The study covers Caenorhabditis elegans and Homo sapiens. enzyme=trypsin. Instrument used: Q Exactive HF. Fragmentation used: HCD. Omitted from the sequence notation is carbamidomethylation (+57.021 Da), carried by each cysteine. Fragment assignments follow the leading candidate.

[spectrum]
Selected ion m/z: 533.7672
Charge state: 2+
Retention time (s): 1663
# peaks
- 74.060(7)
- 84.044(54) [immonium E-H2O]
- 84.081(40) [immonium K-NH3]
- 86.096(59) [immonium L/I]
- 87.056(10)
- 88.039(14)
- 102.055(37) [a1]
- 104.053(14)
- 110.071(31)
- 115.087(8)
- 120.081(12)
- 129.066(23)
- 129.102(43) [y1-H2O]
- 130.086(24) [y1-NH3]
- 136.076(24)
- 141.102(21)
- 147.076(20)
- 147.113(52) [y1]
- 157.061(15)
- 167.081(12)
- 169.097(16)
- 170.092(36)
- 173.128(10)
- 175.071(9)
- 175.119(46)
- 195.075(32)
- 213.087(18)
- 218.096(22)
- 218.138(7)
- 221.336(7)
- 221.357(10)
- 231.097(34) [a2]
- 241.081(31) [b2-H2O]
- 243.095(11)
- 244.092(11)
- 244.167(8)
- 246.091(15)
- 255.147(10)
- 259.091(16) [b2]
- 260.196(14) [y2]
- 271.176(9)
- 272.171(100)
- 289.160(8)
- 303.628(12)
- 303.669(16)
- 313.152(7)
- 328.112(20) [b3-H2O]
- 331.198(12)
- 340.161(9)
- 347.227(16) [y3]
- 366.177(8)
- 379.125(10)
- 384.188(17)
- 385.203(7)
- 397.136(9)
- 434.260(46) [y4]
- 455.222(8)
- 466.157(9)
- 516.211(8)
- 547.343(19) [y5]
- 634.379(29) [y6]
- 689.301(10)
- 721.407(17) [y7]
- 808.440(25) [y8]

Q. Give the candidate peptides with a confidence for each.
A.
1. EESSSISSLK | 0.99

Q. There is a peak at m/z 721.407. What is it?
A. m/z 721.407 represents y7, namely the last 7 residues (SSISSLK), charge 1+.

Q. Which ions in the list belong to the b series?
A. b2.